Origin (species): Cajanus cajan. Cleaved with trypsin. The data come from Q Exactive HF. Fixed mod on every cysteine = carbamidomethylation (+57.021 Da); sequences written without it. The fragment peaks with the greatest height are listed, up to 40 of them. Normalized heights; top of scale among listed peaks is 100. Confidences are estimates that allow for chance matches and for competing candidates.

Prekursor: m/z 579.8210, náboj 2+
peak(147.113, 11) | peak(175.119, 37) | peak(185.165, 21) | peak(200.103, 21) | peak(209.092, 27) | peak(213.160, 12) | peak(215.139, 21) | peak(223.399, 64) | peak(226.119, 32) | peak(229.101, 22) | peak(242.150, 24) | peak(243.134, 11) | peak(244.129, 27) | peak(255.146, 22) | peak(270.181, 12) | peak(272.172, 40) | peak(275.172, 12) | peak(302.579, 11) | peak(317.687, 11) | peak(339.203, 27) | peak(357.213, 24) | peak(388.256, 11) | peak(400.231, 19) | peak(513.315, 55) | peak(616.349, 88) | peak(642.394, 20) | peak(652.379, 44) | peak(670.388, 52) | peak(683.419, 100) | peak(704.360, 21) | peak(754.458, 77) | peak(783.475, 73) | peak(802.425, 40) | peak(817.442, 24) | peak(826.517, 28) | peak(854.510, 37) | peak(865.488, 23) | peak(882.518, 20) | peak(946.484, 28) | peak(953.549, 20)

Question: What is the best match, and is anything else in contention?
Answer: {"DKLWPMLQK": "99%"}

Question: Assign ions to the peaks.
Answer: 147.113 (y1); 226.119 (b2-18); 244.129 (b2); 275.172 (y2); 339.203 (b3-18); 357.213 (b3); 388.256 (y3); 616.349 (y5); 802.425 (y6)
Probably mixed in: RPITTTLAQAGLLQPR [z=3] - 175.119 (y1); 272.172 (y2); 400.231 (y3); 513.315 (y4); 670.388 (b6); 683.419 (y6); 754.458 (y7); 783.475 (b7); 854.510 (b8); 882.518 (y8); 953.549 (y9)